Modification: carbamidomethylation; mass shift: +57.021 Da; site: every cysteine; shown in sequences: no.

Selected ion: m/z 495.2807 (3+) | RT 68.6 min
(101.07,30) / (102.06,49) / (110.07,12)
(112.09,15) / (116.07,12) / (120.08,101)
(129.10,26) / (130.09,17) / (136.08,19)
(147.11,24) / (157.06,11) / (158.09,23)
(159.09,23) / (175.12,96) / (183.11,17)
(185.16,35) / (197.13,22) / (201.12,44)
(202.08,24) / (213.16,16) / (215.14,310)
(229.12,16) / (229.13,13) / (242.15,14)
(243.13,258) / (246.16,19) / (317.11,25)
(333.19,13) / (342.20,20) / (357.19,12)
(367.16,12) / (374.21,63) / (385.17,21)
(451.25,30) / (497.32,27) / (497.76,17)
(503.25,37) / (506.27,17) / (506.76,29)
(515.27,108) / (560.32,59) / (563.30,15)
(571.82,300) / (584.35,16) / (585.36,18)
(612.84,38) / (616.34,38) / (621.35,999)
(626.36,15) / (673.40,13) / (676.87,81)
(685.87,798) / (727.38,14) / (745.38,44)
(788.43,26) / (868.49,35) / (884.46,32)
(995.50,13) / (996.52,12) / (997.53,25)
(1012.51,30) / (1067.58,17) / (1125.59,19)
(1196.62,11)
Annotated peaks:
621.35 y10²⁺
685.87 y11²⁺
215.14 a2
571.82 y9²⁺
243.13 b2
515.27 y8²⁺
175.12 y1
676.87 y11-H2O²⁺
374.21 y3
102.06 imm(E)
201.12 int(EV-CO)
745.38 y6
616.34 y5
612.84 y10-NH3²⁺
503.25 y4
185.16 int(VL-CO)
868.49 b7
884.46 y7-NH3
101.07 imm(Q)
451.25 y7²⁺
1012.51 y8-NH3
506.76 y8-NH3²⁺
497.32 int(VLQR)
158.09 y1-NH3
342.20 b3
1125.59 y9-NH3
246.16 y2
506.27 y8-H2O²⁺
213.16 int(VL)
229.12 int(EV)
563.30 y9-NH3²⁺
112.09 imm(R-NH3)
242.15 int(LQ)
727.38 y6-H2O
229.13 y2-NH3
357.19 y3-NH3
Best candidate: IEVLQRELEQAR (prob. 0.99)
Chemical formula: C63H110N20O21 | Intensity explained: 86% | Protein match: Cingulin (CGN, Q9P2M7)

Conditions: The sample material stems from Homo sapiens. The sample was digested using trypsin. Fragmentation was done with HCD.